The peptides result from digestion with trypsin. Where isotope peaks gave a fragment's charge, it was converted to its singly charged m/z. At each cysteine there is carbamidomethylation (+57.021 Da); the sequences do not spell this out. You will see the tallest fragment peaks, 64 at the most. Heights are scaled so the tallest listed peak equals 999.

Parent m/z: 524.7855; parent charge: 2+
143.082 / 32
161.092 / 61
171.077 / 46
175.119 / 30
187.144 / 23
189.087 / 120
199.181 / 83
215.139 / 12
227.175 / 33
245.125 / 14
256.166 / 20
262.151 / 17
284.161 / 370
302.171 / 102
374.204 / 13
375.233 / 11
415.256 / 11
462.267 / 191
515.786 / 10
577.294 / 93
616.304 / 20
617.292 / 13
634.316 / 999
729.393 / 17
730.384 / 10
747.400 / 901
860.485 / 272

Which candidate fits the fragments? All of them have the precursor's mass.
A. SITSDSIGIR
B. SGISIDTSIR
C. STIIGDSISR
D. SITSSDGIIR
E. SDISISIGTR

Answer: C
Compare the matched b and y ions: 4 for A, 2 for B, 12 for C, 4 for D and 1 for E.

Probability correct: 99%
Peak assignments:
y6	634.316
y7	747.400
b3-H2O	284.161
y8	860.485
y4	462.267
b2	189.087
b3	302.171
y5	577.294
internal II-CO	199.181
a2	161.092
b2-H2O	171.077
internal II	227.175
y1	175.119
internal TI-CO	187.144
y6-H2O	616.304
y2	262.151
y7-H2O	729.393
y2-NH3	245.125
y7++	374.204
y6-NH3	617.292
internal TI	215.139
y3	375.233
b4	415.256
precursor-H2O++	515.786